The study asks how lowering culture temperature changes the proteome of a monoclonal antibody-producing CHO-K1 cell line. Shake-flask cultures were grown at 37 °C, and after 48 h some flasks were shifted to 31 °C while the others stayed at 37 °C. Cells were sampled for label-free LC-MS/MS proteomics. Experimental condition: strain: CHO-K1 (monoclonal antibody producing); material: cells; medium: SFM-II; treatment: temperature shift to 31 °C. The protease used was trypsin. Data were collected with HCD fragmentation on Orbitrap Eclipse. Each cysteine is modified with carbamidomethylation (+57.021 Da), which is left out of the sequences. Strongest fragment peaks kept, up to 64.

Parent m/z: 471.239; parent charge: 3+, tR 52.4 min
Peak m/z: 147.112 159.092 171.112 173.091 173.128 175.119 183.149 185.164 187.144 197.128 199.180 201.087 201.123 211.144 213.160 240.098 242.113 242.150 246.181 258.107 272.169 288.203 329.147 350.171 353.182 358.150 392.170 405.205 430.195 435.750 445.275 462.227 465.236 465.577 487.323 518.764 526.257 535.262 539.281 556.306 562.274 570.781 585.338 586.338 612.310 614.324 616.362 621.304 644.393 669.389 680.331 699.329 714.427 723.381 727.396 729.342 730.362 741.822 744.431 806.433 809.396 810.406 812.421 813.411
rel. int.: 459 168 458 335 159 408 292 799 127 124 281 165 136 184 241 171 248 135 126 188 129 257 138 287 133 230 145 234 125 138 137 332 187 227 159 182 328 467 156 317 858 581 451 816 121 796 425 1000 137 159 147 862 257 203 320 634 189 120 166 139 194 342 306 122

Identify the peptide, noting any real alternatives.
  GITAEQLHGLGCR (confident)

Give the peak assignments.
171.11 is b2, 175.12 is y1, 329.15 is int. AEQ, 350.17 is y6++, 392.17 is y3, 430.20 is int. TAEQ, 462.23 is y8-NH3++, 465.24 is prec-H2O+++, 526.26 is y9-H2O++, 535.26 is y9++, 539.28 is b11++, 562.27 is y5, 570.78 is y10++, 621.30 is y11++, 699.33 is y6, 812.42 is y7
Probable second peptide in the scan: KVEAQLQELQVK, charge 3, m/z 471.61; its peaks: 147.11 is y1, 246.18 is y2, 487.32 is y4, 556.31 is b5, 616.36 is y5, 669.39 is b6